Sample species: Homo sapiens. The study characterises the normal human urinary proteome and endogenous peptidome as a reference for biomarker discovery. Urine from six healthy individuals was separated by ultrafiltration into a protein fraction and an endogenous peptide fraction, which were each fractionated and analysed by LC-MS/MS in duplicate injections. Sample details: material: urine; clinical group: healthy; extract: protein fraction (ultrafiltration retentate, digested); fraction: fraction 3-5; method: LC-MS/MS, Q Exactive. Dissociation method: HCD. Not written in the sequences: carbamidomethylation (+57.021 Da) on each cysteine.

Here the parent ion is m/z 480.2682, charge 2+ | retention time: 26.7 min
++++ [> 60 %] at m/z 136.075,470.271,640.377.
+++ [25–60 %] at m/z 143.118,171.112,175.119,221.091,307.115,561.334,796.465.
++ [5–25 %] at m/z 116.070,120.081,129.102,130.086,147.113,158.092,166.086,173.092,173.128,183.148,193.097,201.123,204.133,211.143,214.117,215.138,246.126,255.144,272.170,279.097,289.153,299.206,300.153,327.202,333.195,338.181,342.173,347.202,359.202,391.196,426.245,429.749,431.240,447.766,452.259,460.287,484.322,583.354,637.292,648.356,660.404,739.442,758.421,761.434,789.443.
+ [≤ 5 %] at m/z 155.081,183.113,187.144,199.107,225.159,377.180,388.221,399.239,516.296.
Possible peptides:
  YGVGLPTPR (99%)
Monoisotopic mass: 958.5236 Da
Error: -1.8 ppm
Share of listed intensity explained: 55%
Taxon: Homo sapiens
Order taken from the database: P6-T7
Fragment annotation: Y immonium 136.08, int. GL-CO 143.12, y1-NH3 158.09, int. GL 171.11, y1 175.12, int. LP-CO 183.15, a2 193.10, int. PT 199.11, int. LP 211.14, int. GVG 214.12, b2 221.09, y2-NH3 255.14, y2 272.17, int. GVGL 327.20, b4 377.18, y4-H2O 452.26, y4 470.27, y5 583.35, y6 640.38, y7 739.44, y8 796.47